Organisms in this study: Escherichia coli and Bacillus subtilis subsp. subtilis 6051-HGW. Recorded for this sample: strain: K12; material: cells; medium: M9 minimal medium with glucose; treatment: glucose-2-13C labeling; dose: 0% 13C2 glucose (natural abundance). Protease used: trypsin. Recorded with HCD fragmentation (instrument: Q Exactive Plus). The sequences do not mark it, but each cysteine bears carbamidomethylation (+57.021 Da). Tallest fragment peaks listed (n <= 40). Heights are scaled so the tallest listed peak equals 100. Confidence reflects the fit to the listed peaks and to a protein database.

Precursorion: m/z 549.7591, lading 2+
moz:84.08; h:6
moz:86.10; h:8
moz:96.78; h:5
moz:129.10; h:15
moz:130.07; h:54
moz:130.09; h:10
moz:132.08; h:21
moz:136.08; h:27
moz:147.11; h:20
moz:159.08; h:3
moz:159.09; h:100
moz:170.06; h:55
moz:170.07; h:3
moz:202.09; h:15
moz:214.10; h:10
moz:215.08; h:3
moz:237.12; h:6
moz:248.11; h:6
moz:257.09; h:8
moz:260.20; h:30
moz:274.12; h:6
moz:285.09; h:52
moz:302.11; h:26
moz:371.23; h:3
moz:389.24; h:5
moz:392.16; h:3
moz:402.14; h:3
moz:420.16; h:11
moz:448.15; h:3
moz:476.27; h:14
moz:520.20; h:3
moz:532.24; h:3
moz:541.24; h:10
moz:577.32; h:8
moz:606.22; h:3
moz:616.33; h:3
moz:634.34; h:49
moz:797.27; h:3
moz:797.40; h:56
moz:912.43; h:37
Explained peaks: y1 +K (147.11), y2 +L (260.20), y3 +E (389.24), y4 +S (476.27), y5 +T (577.32), y6 +G (634.34), y7 +Y (797.40), y8 +D (912.43), b2 +WD (302.11), y1-H2O (129.10), y1-NH3 (130.09), y3-H2O (371.23), y6-H2O (616.33), a2 (274.12), parent-NH3++ (541.24), Imm-K-NH3 (84.08), Imm-L/I (86.10), Imm-Y (136.08), Imm-W (159.09)
Call: WDYGTSELK
Conf.: 0.99
Alternatives: none close
Elemental formula: C50H71N11O17
Calculated mass: 1097.5029 Da
Precursor error: +0.6 ppm
Share of listed intensity explained: 62%
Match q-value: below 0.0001
Organism: Escherichia coli
Residues whose order the peaks leave open: none